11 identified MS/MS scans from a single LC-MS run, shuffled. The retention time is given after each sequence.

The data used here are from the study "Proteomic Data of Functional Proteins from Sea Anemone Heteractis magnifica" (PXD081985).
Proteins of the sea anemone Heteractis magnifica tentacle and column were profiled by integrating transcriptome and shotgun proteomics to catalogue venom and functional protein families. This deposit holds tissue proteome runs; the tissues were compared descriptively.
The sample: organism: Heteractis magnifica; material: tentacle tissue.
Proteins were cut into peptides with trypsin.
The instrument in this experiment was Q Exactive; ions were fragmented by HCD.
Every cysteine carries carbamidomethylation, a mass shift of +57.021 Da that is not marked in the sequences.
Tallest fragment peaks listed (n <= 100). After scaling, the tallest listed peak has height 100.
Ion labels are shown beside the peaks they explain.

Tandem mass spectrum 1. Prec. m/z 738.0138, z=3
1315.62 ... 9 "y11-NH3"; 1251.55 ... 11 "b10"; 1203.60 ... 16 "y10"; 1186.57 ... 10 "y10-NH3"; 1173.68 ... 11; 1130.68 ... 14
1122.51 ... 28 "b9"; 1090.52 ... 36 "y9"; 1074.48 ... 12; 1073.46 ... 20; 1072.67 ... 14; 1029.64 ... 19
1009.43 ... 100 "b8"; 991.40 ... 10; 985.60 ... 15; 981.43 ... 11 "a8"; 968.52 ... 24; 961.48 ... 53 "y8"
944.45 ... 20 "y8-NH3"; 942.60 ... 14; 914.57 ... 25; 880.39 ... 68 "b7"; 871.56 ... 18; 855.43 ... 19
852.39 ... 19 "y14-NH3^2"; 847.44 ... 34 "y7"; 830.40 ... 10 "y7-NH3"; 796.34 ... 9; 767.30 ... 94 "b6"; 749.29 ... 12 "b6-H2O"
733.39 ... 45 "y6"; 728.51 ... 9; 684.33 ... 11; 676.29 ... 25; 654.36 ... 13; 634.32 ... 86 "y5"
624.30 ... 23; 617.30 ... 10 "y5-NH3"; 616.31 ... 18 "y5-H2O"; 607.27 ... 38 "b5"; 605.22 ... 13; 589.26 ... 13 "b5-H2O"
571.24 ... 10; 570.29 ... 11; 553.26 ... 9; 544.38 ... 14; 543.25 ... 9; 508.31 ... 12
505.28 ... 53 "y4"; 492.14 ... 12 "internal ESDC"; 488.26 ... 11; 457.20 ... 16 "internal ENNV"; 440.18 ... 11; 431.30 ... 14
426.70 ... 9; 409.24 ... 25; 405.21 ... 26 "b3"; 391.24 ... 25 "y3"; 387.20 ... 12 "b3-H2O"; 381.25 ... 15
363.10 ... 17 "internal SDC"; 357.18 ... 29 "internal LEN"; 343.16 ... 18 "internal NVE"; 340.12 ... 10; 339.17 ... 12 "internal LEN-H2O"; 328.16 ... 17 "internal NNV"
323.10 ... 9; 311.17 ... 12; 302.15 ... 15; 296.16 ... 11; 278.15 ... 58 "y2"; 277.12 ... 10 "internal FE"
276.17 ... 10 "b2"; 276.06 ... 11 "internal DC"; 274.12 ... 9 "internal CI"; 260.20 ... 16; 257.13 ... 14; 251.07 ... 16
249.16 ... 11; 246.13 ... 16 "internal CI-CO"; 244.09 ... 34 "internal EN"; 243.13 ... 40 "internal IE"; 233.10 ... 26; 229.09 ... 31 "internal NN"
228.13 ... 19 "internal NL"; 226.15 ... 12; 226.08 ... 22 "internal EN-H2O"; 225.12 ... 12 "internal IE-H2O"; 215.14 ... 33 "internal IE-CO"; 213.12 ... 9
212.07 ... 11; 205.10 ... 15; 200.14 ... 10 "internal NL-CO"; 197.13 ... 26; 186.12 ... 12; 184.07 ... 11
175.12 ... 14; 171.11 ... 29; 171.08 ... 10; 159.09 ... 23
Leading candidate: KFESDCIELENNVENLMK
Chance of being right: 99%
Eluted at 50.5 min

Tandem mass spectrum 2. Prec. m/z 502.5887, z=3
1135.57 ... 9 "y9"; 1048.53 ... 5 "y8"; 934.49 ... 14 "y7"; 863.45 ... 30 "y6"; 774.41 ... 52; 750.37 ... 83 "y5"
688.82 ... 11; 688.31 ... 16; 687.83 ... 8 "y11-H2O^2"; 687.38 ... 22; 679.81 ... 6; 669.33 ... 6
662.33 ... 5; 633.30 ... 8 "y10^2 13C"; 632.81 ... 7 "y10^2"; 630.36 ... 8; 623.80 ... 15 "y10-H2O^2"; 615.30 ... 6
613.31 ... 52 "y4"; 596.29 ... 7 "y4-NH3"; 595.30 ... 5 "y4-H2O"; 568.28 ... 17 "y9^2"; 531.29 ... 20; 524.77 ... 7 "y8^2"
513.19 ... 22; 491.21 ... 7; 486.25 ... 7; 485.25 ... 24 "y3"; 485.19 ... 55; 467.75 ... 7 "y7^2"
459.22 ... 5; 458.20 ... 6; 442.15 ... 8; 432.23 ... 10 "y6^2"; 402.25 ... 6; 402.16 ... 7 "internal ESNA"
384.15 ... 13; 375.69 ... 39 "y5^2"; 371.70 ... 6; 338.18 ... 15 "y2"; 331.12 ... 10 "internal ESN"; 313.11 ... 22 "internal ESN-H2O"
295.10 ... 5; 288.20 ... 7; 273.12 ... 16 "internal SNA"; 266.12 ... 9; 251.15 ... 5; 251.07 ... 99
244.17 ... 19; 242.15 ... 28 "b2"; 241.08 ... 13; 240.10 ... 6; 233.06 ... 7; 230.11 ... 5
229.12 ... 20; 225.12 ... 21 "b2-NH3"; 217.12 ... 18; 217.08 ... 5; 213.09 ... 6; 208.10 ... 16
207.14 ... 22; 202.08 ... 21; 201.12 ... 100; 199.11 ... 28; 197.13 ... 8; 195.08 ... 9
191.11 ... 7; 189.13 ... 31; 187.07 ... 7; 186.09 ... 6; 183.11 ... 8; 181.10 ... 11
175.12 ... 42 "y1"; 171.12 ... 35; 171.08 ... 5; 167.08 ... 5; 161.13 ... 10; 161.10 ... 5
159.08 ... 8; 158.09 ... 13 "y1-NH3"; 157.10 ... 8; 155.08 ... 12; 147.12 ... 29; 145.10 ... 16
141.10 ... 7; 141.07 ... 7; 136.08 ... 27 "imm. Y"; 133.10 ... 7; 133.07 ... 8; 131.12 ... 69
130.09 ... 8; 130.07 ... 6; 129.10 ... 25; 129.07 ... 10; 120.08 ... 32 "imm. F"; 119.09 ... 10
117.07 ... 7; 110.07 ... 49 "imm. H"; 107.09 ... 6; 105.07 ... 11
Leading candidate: LQESNALHQFYR
Chance of being right: 99%
Eluted at 20.7 min

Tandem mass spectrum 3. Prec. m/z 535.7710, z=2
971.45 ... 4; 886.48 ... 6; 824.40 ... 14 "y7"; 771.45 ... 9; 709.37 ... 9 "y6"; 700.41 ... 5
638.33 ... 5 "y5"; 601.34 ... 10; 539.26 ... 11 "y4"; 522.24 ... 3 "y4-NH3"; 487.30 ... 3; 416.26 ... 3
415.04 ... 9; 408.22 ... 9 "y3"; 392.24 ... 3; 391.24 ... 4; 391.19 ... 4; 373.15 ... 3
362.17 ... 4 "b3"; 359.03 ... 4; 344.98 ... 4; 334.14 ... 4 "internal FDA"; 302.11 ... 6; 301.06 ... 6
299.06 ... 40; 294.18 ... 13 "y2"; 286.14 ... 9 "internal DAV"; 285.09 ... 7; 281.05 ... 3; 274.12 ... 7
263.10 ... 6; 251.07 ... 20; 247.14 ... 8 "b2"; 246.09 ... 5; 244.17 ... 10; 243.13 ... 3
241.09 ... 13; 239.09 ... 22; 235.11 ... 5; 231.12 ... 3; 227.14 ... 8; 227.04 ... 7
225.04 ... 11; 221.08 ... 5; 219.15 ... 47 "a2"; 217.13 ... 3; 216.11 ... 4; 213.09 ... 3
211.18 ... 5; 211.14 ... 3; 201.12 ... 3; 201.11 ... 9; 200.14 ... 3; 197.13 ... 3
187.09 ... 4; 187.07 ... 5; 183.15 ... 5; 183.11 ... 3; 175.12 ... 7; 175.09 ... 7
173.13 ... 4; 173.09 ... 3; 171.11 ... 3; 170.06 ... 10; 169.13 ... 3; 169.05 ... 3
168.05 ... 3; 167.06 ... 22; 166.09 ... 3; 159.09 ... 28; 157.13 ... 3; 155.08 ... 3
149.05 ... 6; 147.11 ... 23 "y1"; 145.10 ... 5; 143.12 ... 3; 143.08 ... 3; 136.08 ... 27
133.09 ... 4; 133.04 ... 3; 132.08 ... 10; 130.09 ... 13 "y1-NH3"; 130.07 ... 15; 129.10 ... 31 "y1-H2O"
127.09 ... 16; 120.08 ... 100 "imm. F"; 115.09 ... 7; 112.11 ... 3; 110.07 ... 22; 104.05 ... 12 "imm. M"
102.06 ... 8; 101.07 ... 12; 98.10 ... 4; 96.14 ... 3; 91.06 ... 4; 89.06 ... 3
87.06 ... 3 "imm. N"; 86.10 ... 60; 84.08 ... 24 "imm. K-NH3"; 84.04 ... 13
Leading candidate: VFDAVMNFK
Chance of being right: 99%
Eluted at 38.1 min

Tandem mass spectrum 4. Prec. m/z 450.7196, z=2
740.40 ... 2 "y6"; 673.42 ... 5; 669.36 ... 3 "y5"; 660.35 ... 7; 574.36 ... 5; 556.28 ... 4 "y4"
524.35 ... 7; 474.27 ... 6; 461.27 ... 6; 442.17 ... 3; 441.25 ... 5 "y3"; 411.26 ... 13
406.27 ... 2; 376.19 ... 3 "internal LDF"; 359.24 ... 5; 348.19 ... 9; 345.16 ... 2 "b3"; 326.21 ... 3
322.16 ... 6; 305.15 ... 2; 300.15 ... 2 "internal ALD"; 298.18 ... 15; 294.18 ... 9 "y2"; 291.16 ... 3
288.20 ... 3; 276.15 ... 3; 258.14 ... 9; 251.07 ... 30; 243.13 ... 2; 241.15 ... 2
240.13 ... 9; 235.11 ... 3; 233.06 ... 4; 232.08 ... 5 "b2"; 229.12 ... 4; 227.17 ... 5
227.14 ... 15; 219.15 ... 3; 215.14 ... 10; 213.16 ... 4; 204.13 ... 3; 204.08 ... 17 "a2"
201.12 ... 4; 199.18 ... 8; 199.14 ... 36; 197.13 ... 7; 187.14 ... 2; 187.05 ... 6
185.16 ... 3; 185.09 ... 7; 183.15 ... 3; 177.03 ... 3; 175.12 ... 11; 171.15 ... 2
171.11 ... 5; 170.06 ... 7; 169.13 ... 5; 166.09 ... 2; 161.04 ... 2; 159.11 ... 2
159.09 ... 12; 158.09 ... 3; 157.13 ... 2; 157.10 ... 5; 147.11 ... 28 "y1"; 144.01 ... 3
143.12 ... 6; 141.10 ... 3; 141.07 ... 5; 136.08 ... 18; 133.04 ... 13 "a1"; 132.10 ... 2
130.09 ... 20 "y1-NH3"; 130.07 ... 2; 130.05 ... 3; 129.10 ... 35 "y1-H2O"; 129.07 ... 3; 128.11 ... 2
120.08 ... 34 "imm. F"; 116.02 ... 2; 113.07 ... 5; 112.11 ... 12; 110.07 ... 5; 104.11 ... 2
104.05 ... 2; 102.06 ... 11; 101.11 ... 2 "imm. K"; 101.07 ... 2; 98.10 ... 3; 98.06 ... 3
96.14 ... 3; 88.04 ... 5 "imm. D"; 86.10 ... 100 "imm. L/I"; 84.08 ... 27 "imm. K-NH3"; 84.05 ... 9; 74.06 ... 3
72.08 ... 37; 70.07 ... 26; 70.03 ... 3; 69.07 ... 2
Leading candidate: CALDFFK
Chance of being right: 99%
Eluted at 36.1 min

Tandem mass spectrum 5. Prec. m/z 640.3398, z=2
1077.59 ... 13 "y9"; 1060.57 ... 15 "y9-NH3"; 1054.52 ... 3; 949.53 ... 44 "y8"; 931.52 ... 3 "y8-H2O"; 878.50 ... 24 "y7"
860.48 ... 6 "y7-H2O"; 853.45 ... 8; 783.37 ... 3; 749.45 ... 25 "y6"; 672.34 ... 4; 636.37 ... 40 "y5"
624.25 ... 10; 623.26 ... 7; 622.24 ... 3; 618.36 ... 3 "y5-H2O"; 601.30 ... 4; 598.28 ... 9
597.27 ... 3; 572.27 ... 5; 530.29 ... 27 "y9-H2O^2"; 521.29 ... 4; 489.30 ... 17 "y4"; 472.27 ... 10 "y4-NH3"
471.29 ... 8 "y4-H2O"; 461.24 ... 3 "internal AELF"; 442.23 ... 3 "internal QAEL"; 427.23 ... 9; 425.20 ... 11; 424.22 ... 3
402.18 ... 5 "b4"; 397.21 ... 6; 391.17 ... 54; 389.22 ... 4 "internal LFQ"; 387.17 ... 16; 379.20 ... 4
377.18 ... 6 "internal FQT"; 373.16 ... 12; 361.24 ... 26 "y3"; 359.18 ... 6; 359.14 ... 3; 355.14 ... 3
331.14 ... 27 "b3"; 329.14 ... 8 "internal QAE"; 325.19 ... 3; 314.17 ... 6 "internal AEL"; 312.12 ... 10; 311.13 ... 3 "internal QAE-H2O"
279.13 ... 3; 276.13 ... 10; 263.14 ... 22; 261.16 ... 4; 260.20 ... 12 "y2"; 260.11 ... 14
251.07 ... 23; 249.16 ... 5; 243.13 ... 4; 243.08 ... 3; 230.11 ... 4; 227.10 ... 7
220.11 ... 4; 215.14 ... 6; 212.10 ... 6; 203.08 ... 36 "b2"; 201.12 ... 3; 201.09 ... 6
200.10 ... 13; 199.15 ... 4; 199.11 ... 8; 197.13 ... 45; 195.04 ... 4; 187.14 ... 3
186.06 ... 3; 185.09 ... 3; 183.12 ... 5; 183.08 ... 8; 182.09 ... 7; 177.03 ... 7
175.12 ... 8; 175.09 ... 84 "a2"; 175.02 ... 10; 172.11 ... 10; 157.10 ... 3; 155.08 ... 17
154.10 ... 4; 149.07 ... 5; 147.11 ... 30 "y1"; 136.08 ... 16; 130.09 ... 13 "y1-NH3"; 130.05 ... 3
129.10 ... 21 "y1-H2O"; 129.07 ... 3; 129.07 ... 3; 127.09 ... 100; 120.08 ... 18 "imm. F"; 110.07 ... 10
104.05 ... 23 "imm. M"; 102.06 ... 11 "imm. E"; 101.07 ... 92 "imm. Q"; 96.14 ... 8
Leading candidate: AMQAELFQTLK
Chance of being right: 99%
Eluted at 39.3 min

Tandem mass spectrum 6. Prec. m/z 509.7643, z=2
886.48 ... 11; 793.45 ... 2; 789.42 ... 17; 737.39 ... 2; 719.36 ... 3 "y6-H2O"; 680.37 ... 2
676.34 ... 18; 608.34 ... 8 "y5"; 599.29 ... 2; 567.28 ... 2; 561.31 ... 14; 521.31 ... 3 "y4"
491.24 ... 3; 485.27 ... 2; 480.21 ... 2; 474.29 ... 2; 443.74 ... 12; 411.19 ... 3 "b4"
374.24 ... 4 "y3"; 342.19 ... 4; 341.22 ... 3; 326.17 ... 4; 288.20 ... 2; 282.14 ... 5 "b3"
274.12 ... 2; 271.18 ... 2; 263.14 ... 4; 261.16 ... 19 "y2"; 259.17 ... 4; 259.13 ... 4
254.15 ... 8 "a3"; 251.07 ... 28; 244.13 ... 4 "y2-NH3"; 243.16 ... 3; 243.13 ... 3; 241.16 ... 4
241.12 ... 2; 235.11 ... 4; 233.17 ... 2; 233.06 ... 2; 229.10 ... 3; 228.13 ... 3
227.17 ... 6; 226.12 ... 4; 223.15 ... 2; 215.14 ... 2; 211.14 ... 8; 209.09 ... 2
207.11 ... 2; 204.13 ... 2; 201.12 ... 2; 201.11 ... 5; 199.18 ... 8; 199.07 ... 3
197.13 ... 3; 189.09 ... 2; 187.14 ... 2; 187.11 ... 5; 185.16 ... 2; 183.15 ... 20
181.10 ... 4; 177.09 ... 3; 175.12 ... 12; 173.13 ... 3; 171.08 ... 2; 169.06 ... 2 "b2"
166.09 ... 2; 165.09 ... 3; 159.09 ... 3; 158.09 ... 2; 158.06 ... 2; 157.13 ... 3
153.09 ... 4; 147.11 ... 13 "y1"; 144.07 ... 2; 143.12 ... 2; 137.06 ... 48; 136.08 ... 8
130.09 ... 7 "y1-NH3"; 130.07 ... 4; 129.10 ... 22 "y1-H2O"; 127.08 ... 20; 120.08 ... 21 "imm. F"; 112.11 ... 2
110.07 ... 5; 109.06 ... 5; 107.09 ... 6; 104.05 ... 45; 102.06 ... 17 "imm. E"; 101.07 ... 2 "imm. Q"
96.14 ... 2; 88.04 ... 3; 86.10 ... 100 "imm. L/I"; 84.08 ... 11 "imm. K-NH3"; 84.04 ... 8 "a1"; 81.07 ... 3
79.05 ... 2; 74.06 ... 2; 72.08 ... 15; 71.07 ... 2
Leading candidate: (-17.03)-QGLESFINK
Chance of being right: 99%
Eluted at 45.4 min

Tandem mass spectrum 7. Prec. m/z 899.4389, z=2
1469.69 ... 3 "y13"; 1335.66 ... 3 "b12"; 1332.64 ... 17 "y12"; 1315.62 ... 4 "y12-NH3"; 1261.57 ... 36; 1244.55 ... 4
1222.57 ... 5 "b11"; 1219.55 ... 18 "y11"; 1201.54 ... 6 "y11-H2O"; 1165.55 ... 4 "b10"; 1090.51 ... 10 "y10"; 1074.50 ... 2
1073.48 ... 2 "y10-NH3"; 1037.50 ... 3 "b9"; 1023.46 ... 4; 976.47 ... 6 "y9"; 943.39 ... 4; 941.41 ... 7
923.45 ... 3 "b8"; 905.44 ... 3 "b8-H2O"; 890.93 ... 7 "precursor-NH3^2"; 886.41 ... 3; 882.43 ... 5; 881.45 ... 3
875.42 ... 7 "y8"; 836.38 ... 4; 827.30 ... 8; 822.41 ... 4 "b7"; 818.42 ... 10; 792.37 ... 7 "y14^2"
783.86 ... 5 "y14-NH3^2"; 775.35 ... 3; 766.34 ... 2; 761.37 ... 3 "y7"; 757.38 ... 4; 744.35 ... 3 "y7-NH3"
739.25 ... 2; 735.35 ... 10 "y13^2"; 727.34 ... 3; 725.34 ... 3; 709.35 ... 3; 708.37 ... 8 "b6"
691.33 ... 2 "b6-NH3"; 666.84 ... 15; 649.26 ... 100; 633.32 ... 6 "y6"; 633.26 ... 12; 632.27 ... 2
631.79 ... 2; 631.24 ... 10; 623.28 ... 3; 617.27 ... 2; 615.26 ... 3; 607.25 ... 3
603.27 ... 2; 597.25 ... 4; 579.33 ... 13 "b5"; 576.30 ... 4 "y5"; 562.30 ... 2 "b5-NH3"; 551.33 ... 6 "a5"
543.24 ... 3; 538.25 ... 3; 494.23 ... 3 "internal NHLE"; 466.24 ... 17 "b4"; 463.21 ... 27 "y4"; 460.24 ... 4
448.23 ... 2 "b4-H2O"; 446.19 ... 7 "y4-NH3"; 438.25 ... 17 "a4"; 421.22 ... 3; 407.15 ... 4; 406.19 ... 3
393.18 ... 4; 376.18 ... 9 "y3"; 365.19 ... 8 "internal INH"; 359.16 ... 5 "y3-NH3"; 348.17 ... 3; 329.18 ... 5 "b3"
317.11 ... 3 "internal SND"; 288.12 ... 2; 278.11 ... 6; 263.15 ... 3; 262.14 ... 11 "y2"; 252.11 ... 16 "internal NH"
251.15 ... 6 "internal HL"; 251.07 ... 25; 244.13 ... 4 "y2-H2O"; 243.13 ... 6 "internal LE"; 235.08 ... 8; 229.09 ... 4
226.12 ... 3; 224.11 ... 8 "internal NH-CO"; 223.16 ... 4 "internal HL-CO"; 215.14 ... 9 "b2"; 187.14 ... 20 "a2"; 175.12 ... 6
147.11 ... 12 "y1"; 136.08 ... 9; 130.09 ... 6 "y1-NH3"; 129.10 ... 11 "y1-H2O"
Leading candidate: TINHLENTNQGLSNDK
Chance of being right: 99%
Eluted at 9.7 min

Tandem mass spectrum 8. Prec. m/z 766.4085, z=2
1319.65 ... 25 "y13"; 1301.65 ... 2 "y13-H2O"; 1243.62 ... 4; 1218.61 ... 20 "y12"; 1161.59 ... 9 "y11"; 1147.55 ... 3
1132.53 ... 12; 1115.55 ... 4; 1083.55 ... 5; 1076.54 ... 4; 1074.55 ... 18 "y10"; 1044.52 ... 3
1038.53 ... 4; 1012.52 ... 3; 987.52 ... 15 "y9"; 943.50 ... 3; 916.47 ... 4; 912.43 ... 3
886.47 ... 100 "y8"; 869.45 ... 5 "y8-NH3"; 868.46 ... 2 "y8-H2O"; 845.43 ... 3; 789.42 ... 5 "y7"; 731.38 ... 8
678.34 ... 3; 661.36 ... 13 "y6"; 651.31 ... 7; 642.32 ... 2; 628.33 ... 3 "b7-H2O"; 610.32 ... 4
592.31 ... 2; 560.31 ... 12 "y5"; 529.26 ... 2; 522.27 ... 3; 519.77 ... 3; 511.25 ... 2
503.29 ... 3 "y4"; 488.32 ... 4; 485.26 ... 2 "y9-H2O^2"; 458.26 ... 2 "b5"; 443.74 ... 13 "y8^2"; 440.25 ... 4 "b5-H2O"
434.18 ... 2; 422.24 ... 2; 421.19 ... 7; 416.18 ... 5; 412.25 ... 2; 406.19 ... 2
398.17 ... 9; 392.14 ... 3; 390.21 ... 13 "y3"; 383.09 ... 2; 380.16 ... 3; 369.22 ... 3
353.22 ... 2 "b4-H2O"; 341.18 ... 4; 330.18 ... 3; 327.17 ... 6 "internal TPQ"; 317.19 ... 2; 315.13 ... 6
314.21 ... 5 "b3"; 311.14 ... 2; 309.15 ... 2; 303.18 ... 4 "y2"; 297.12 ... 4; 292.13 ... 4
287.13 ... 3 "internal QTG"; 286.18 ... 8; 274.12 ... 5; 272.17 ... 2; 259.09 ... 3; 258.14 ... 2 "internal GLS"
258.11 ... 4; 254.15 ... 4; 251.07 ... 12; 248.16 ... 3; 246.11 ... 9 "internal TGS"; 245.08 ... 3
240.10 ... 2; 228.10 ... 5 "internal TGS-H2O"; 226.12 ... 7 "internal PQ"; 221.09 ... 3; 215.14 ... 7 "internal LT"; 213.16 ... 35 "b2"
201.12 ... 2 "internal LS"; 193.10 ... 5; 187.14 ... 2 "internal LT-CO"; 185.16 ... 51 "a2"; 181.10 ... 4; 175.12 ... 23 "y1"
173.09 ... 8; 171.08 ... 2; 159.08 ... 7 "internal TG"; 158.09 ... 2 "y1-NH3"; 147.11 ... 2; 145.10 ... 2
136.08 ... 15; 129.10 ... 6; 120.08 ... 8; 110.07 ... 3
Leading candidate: VLTGSSTPQTGLSQR
Chance of being right: 99%
Eluted at 13.5 min

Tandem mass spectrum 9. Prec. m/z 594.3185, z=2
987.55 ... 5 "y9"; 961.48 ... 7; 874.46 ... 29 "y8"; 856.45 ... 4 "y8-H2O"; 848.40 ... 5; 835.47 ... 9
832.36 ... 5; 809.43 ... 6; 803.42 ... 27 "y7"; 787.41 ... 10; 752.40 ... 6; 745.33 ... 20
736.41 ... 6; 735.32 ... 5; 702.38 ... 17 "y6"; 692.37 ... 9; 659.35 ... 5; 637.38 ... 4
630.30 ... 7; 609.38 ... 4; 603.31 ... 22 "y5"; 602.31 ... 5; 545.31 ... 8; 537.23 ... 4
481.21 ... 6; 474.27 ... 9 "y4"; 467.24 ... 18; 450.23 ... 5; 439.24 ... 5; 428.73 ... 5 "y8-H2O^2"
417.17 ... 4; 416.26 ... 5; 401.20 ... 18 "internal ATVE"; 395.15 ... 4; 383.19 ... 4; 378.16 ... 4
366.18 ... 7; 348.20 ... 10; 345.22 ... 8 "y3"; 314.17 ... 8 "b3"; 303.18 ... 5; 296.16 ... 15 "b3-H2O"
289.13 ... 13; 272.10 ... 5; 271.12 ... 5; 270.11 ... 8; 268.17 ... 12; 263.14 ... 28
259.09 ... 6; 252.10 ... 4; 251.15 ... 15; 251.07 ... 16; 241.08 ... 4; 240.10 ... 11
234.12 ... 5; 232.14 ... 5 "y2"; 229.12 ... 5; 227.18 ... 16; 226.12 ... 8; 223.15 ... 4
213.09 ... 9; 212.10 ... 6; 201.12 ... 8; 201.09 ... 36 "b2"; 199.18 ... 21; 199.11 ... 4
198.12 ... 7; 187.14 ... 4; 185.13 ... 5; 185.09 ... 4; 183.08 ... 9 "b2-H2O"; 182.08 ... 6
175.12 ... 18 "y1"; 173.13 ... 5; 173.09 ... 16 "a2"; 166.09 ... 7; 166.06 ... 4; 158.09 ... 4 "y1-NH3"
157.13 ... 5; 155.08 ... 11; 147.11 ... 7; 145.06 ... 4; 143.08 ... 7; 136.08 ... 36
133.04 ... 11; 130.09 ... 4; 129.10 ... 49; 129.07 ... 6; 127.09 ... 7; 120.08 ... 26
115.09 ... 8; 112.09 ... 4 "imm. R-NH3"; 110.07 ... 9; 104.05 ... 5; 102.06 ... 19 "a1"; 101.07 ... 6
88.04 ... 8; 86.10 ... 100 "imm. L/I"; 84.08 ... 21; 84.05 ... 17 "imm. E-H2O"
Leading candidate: EAIATVEELGR
Chance of being right: 99%
Eluted at 25.3 min

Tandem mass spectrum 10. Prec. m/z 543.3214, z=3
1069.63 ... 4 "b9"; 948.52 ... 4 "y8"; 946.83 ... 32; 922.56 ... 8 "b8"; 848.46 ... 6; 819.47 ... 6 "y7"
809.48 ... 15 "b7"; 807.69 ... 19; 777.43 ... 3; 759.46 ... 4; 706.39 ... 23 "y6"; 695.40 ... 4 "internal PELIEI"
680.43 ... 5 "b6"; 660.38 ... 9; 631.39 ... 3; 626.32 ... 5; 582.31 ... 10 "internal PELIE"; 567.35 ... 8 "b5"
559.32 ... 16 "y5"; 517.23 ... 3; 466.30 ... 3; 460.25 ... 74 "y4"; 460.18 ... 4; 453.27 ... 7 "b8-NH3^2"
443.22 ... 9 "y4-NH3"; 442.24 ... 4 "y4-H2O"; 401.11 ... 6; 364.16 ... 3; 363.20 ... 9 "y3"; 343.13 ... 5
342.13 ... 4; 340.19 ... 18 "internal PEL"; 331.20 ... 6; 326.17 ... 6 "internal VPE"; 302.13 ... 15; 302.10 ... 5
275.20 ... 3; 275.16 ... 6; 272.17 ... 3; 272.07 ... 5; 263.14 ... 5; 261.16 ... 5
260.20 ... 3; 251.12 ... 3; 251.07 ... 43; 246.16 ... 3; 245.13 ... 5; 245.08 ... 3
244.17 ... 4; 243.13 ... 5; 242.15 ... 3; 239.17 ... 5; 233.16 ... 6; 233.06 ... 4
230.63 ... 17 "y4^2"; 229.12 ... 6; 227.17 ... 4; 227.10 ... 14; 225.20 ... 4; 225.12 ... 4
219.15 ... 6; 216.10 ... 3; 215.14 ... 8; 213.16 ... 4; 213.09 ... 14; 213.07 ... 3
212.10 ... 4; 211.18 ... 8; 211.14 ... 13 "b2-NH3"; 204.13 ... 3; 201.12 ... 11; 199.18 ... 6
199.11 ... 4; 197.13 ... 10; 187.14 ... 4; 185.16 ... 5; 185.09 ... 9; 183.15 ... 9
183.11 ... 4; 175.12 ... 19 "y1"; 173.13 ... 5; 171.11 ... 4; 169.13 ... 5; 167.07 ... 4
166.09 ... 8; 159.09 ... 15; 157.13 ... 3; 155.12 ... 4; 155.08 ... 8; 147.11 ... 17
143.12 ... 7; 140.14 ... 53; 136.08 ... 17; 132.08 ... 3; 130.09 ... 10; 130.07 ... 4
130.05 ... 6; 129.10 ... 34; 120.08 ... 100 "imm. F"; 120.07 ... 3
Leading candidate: KVPELIEIFVPSTR
Chance of being right: 99%
Eluted at 53.2 min

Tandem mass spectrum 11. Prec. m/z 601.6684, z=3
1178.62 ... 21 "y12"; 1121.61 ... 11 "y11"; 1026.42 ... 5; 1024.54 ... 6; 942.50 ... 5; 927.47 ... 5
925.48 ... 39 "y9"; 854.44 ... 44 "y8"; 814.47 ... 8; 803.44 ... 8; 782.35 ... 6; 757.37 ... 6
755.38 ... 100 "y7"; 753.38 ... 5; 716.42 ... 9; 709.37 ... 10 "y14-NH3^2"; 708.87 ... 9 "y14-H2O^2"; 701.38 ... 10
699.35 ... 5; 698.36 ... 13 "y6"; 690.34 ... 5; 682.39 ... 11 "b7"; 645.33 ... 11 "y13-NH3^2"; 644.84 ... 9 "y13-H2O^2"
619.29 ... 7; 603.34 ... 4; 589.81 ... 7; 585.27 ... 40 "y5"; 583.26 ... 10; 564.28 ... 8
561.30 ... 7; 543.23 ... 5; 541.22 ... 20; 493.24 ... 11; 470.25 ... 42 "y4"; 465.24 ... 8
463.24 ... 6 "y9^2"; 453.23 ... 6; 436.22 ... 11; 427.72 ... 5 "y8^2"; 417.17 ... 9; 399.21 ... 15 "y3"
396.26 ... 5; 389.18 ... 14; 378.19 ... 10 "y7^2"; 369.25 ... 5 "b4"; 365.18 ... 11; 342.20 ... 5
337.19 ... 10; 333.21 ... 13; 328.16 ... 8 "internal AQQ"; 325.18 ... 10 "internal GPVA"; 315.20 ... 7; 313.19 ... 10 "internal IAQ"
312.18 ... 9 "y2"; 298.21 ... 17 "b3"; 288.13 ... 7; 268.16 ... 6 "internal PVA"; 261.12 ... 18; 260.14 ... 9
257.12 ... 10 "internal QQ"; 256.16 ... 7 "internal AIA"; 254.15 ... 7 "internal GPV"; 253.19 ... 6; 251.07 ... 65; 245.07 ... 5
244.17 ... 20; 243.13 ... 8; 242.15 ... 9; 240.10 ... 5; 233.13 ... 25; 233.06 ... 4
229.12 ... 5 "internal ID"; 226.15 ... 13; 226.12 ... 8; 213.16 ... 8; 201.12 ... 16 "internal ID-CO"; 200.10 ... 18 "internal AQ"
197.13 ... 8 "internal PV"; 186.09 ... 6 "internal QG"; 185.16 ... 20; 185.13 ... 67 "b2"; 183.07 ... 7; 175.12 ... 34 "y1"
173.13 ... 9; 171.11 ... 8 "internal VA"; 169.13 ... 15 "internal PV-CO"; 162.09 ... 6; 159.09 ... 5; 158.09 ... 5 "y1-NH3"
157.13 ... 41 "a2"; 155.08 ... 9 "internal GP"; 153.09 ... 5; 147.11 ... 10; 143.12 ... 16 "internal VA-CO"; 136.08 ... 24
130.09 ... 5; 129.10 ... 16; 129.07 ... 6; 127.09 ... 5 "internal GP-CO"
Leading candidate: LAIAQQGPVAVGIDASHR
Chance of being right: 99%
Eluted at 30.6 min